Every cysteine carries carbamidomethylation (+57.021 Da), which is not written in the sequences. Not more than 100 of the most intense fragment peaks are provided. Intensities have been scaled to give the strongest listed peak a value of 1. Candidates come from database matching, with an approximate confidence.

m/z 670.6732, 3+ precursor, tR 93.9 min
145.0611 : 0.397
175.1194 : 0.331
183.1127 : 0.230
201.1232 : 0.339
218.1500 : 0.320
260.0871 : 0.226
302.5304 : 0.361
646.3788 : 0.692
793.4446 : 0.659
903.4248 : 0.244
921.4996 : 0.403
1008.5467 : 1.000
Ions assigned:
mz,ion
145.06,internal SG
201.12,a2
218.15,y2
260.09,internal DSG
646.38,y6
793.44,y7
921.50,y9
1008.55,y10
Suggested sequence: LDSGVTAGDSVSGAFDSLLAK
Probability correct: 90%
Could also be: none found
PTMs: none; Matched intensity: 78%; Backbone bonds with an ion: 5 of 20; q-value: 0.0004; Precursor neutral mass: 2008.998 Da; Stretches of unproven order: L1-V11, G13-A14, D16-L19, A20-K21

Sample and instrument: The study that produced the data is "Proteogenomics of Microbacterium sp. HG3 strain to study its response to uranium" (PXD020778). Sampled organism(s): Microbacterium sp. Sample details: strain: HG3. Cleaved with trypsin. Instrument used: Q Exactive HF.